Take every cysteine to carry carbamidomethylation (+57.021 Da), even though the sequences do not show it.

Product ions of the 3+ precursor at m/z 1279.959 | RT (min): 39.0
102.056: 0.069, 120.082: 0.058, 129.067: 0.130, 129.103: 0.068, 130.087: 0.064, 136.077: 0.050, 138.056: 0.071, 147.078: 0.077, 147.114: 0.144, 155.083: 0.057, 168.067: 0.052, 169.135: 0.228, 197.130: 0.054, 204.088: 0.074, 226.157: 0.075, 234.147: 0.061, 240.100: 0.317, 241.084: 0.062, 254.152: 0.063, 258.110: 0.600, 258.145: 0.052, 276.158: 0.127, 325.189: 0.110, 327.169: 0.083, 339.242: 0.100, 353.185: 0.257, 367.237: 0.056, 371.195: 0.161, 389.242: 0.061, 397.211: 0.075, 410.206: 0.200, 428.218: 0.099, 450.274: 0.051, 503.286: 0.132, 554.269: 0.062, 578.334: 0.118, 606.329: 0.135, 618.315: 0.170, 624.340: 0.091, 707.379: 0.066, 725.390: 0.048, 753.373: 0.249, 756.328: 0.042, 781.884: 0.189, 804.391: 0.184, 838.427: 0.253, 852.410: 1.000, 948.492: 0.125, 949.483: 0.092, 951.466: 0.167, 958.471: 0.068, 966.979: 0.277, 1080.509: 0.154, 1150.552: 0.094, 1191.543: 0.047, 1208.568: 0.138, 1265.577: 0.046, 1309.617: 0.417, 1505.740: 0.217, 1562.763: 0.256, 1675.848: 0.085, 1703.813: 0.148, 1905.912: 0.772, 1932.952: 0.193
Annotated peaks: 147.114 is y1 +K; 276.158 is y2 +E; 389.242 is y3 +L; 503.286 is y4 +N; 618.315 is y5 +D; 804.391 is y6 +W; 951.466 is y7 +F; 1080.509 is y8 +E; 1208.568 is y9 +Q; 1309.617 is y10 +T; 1505.740 is y12 +PV; 753.373 is y12++; 1562.763 is y13 +G; 781.884 is y13++; 1675.848 is y14 +L; 838.427 is y14++; 1932.952 is y16 +EQ; 966.979 is y16++; 129.103 is y1-H2O; 130.087 is y1-NH3; 258.145 is y2-H2O; 1191.543 is y9-NH3; 958.471 is y16-NH3++; 254.152 is int. GPV; 353.185 is int. EQL-H2O; 367.237 is int. LGPV; 371.195 is int. EQL; 428.218 is int. EQLG; 102.056 is immonium E; 120.082 is immonium F
Leading candidate: [Acetyl]-LLDNWDSVTSTFSKLREQLGPVTQEFWDNLEK
How sure: 85%
Calculated monoisotopic mass: 3836.8897 Da
Explained intensity: 45%
Bonds covered: 14 of 31
Species: Homo sapiens
Observed mass: 3836.855 Da

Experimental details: The sample originates from Homo sapiens. Conditions of this sample: material: blood plasma; clinical group: obesity; extract: undepleted plasma digest. The sample was digested using trypsin. The fragments were produced by HCD.